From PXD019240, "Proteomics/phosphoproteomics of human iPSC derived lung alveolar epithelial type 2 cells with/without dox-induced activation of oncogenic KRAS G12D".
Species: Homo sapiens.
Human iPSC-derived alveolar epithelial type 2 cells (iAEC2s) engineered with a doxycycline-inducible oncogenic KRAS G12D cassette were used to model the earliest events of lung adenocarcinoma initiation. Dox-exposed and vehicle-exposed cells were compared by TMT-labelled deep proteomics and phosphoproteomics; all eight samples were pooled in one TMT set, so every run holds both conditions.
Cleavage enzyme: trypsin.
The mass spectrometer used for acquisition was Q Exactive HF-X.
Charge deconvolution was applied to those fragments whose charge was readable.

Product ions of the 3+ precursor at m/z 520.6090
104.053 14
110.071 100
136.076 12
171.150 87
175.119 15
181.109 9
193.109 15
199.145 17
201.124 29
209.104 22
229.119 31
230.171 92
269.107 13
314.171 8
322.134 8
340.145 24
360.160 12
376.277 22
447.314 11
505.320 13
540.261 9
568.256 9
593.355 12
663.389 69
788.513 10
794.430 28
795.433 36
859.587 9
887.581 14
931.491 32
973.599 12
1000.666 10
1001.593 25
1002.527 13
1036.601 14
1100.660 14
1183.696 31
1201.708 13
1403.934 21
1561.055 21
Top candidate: VVDLMAHMASK(tmt)E 99%
Modifications: a TMT 6/10/11-plex tag on K11
Theoretical neutral mass: 1558.8050 Da
Explained intensity: 53%
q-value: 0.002
Precursor neutral mass: 1558.805 Da
Fragment assignments: 110.071 imm H, 230.171 cleaved tag, 171.150 a2, 663.389 y4, 931.491 y6, 794.430 y5, 340.145 internal MAH, 199.145 b2, 104.053 imm M, 505.320 y2, 1002.527 y7, 360.160 internal DLM, 314.171 b3